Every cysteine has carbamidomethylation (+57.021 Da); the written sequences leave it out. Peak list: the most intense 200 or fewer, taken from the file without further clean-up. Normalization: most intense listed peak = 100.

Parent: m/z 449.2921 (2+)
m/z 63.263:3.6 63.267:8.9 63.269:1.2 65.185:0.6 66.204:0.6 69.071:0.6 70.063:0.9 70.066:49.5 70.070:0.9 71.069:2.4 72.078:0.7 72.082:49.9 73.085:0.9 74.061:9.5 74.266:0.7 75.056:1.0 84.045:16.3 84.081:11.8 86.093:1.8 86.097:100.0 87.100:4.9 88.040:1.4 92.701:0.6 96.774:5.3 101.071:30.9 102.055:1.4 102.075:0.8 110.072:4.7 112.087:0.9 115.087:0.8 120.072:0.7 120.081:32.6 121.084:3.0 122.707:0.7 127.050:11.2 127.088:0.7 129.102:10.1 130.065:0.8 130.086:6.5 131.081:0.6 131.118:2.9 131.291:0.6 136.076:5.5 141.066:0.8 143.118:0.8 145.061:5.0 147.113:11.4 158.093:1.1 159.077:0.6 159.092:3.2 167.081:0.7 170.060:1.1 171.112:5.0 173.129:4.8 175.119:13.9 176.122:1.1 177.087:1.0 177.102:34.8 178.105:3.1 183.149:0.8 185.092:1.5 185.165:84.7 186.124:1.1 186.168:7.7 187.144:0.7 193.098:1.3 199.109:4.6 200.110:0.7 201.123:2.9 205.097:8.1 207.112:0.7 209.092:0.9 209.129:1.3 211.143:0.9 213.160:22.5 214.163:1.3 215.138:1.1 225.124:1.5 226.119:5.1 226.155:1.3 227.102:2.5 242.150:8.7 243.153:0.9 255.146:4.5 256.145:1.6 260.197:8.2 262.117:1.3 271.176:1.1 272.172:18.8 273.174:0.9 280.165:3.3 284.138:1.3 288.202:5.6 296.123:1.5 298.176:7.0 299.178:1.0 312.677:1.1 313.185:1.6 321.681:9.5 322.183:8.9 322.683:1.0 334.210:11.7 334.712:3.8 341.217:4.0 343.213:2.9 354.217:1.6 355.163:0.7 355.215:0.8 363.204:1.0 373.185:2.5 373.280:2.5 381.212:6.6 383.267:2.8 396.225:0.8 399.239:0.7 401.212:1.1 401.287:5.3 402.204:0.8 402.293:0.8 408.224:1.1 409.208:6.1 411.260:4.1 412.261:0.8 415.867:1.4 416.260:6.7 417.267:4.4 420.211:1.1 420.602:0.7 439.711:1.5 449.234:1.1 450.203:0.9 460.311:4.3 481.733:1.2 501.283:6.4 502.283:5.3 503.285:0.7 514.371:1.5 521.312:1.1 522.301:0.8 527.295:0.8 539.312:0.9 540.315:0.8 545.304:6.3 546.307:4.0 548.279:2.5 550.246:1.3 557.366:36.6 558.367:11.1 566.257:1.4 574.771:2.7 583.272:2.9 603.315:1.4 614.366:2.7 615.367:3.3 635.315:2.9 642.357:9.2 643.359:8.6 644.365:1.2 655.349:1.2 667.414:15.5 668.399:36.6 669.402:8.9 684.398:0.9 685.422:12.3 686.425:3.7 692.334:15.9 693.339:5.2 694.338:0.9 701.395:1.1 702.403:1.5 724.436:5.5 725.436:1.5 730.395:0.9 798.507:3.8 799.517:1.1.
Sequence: VIQPSLLK (very high)
Modifications: none
Elemental formula: C42H76N10O11
Calculated mass: 896.5695 Da
Error: +0.2 ppm
Intensity explained: 60%
Cleavages seen: 7 of 7
Precursor neutral mass: 896.570 Da
Fragment ions:
86.10	imm L/I
185.17	a2
72.08	imm V
70.07	imm P
557.37	y5
668.40	y6-NH3
101.07	imm Q
213.16	b2
84.05	imm Q-NH3
667.41	y6-H2O
685.42	y6
84.08	imm K-NH3
334.21	y6-H2O++
147.11	y1
558.37	y5 isotope
129.10	y1-H2O
669.40	y6-NH3 isotope
242.15	IQ internal
260.20	y2
186.17	a2 isotope
298.18	PSL internal
130.09	y1-NH3
226.12	QP internal
87.10	imm L/I isotope
173.13	SL-CO internal
460.31	y4
411.26	PSLL internal
341.22	b3
334.71	y6-H2O++ isotope
798.51	y7
686.43	y6 isotope
280.17	PSL-H2O internal
343.21	y6++
201.12	SL internal
373.28	y3
71.07	imm P isotope
185.09	PS internal
214.16	b2 isotope
799.52	y7 isotope
299.18	PSL internal isotope
73.09	imm V isotope
243.15	IQ internal isotope
102.08	imm Q isotope
412.26	PSLL internal isotope
167.08	PS-H2O internal
Looks chimeric with: KPQFLSPEQIR, charge 3, m/z 448.25; its peaks: y1 175.12, b2 226.16, y2 288.20, y3 416.26, b4 501.28, y4 545.30, b5 614.37, y5 642.36, b6 701.40

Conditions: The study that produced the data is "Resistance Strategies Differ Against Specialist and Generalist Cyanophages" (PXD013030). Sample conditions: organism: Synechococcus; treatment: cyanophage infection. The enzyme used for digestion was trypsin. The spectra come from Q Exactive, and fragmentation was by HCD.